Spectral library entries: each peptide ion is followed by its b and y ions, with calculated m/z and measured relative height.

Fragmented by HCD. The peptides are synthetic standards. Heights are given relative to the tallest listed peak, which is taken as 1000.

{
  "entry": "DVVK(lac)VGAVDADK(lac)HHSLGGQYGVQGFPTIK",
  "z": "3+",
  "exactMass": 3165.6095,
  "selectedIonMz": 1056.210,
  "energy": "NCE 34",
  "mz": [147.1128, 215.1026, 260.1969, 314.1711, 361.2445, 458.2973, 514.2871, 605.3657, 613.3555, 662.3872, 741.4141, 790.4457, 844.9414, 889.5142, 913.4708, 946.5356, 965.4869, 1013.5289, 1071.0424, 1106.5609, 1109.5990, 1164.0743, 1189.0928, 1213.6086, 1249.1272, 1277.6378, 1294.6790, 1327.1721, 1351.7004, 1427.2301, 1464.7845, 1551.8165, 1688.8755, 1825.9344],
  "intensity": [62, 735, 132, 324, 44, 1000, 619, 93, 63, 235, 56, 152, 55, 30, 66, 107, 68, 85, 55, 123, 87, 128, 30, 61, 98, 506, 40, 309, 196, 110, 61, 175, 172, 39],
  "assignment": ["y1", "b2", "y2", "b3", "y3", "y4", "b4", "y5", "b5", "y6", "b7", "y7", "y16++", "y8", "y17++", "y9", "b18++", "y18++", "y19++", "y20++", "y10", "y21++", "b22++", "y22++", "y23++", "y24++", "y12", "y25++", "y13", "y26++", "y14", "y15", "y16", "y17"]
}

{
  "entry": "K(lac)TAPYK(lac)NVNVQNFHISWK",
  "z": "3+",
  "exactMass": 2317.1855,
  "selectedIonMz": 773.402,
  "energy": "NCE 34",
  "mz": [147.1128, 302.1711, 333.1921, 373.2082, 417.2238, 420.2242, 523.7795, 533.3082, 633.3243, 670.3671, 743.3835, 817.4355, 833.4404, 843.4415, 931.4785, 947.4833, 973.4996, 1009.0181, 1059.5370, 1059.5420, 1158.6055, 1272.6484, 1371.7168, 1485.7598],
  "intensity": [607, 830, 297, 936, 289, 1000, 87, 402, 114, 376, 128, 329, 154, 178, 486, 278, 325, 248, 667, 667, 494, 926, 219, 316],
  "assignment": ["y1", "b2", "y2", "b3", "b6++", "y3", "b8++", "y4", "b5", "y5", "y12++", "y6", "b6", "y13++", "y7", "b7", "y15++", "y16++", "y8", "y17++", "y9", "y10", "y11", "y12"]
}

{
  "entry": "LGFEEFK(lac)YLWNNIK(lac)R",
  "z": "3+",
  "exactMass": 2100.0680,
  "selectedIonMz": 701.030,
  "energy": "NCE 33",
  "mz": [175.1190, 318.1812, 375.2350, 451.7458, 488.3191, 576.2664, 602.3621, 716.4050, 723.3348, 902.4843, 923.4509, 1015.5684, 1086.5143, 1178.6317],
  "intensity": [329, 35, 188, 41, 209, 64, 359, 979, 59, 1000, 144, 239, 118, 148],
  "assignment": ["y1", "b3", "y2", "y6++", "y3", "b5", "y4", "y5", "b6", "y6", "b7", "y7", "b8", "y8"]
}

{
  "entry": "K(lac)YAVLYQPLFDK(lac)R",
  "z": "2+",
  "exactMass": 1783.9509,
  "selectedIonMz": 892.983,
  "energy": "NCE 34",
  "mz": [175.1190, 364.1867, 375.2350, 435.2238, 490.2620, 534.2922, 637.3304, 647.3763, 750.4145, 810.4396, 847.4672, 975.5258, 1138.5891, 1251.6732, 1350.7416, 1421.7787, 1584.8420],
  "intensity": [92, 381, 680, 1000, 70, 129, 52, 50, 25, 17, 777, 229, 711, 697, 289, 397, 64],
  "assignment": ["y1", "b2", "y2", "b3", "y3", "b4", "y4", "b5", "y5", "b6", "y6", "y7", "y8", "y9", "y10", "y11", "y12"]
}

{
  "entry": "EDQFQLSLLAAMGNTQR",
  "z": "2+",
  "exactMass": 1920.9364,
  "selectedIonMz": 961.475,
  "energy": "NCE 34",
  "mz": [175.1190, 245.0768, 303.1775, 373.1354, 404.2252, 518.2681, 520.2038, 575.2896, 706.3301, 761.3464, 777.3672, 848.4043, 961.4884, 1074.5724, 1161.6045, 1274.6885, 1402.7471],
  "intensity": [711, 121, 439, 496, 99, 90, 137, 481, 456, 135, 688, 981, 726, 331, 1000, 408, 173],
  "assignment": ["y1", "b2", "y2", "b3", "y3", "y4", "b4", "y5", "y6", "b6", "y7", "y8", "y9", "y10", "y11", "y12", "y13"]
}

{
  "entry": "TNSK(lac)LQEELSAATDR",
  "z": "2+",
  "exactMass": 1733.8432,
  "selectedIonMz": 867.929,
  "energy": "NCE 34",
  "mz": [175.1190, 216.0979, 391.1936, 462.2307, 620.2998, 733.3839, 862.4265, 991.4691, 1119.5277, 1232.6117],
  "intensity": [1000, 223, 182, 161, 458, 353, 396, 401, 718, 714],
  "assignment": ["y1", "b2", "y3", "y4", "y6", "y7", "y8", "y9", "y10", "y11"]
}

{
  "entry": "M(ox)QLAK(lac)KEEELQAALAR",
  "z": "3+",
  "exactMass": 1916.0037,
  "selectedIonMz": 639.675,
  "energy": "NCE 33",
  "mz": [175.1190, 246.1561, 276.1013, 359.2401, 389.1853, 430.2773, 460.2224, 501.3144, 523.7630, 588.2842, 629.3729, 644.8263, 660.3385, 729.4016, 742.4570, 764.9201, 788.4335, 821.4622, 871.4996, 917.4761, 1000.5422, 1046.5187, 1129.5848, 1175.5613, 1257.6797, 1288.6454],
  "intensity": [351, 143, 450, 142, 307, 460, 89, 1000, 85, 67, 780, 34, 289, 189, 409, 270, 71, 270, 230, 43, 309, 39, 430, 137, 161, 38],
  "assignment": ["y1", "y2", "b2", "y3", "b3", "y4", "b4", "y5", "b8++", "b9++", "y6", "b10++", "b5", "y12++", "y7", "y13++", "b6", "y14++", "y8", "b7", "y9", "b8", "y10", "b9", "y11", "b10"]
}